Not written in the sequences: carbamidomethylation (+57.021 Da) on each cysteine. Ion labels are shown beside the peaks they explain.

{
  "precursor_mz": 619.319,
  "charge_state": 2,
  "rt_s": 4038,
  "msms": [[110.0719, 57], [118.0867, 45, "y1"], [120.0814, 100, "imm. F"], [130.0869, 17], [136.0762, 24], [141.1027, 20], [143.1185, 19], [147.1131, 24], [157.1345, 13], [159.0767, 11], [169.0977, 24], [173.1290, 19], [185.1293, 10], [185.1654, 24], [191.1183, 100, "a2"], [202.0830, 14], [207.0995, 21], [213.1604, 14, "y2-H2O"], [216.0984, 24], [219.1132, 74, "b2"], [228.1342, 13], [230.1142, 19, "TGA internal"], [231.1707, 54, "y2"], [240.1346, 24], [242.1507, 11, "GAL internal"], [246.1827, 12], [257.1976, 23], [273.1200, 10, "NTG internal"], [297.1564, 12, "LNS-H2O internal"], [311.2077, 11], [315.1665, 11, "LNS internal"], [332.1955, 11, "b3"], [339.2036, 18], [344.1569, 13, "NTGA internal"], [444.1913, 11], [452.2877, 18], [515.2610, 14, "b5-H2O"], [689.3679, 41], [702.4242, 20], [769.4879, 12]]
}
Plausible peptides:
1. AFLNSMNTGALV | 90%
Modifications: none | Share of listed intensity explained: 48% | Bonds covered: 4 of 11 | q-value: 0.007 | Source protein: Transcription termination factor Rho (rho, A0A0B7H1W5) | Precursor neutral mass: 1236.623 Da | Stretches of unproven order: A1-F2, N4-A10

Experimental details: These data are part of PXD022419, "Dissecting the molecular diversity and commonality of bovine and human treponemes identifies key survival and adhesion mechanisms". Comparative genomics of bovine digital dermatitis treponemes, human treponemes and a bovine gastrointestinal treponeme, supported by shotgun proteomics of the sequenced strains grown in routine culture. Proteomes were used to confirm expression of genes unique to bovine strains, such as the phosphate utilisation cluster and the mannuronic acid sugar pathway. Conditions of this sample: material: cell pellet. Proteins were subjected to digestion with trypsin. Acquisition instrument: Q Exactive.